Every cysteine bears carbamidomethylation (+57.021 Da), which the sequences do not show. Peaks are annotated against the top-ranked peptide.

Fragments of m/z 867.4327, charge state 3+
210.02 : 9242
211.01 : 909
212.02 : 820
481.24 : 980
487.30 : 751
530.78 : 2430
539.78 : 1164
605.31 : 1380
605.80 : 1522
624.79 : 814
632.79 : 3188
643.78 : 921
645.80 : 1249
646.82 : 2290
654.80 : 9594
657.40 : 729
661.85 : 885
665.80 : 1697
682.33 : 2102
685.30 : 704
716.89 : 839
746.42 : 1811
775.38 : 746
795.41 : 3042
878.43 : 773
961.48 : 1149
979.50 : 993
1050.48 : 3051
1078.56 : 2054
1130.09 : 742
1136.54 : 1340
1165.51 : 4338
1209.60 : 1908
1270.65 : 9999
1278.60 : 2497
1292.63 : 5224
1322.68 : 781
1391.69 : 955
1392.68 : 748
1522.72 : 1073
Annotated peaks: y7 at 878.43, y9 +GD at 1050.48, y10 +N(+0.98) at 1165.51, y11 +L at 1278.60, y12 +L at 1391.69, y13 +M at 1522.72, b7 at 682.33, b8 +L at 795.41, b10 +PS at 979.50, b11 +V at 1078.56, b11++ at 539.78, b12 +M at 1209.60, b12++ at 605.31, b13 +L at 1322.68, b13++ at 661.85, y21-H2O++ at 1136.54, b10-H2O at 961.48, b10-H2O++ at 481.24, b11-H2O++ at 530.78, b12++ isotope at 605.80
Peptide call: GRPNAADLPSVMLLN(+0.98)GDCSENLKK, probability 0.90
Mods: deamidation on N15
Chemical formula: C108H182N32O38S2
Calculated mass: 2599.2734 Da
Cleavages seen: 9 of 23
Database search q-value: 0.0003
Protein match: Clustered mitochondria protein homolog (Cluh, A0A0R4J140)
Position in protein: 28-51
Organism: Mus musculus
Order not fixed by the main ion series: G1-D7, P9-S10, G16-D17, C18-K24

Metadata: The study covers Homo sapiens and Mus musculus. Protease for the digest: trypsin. Source instrument: Q Exactive.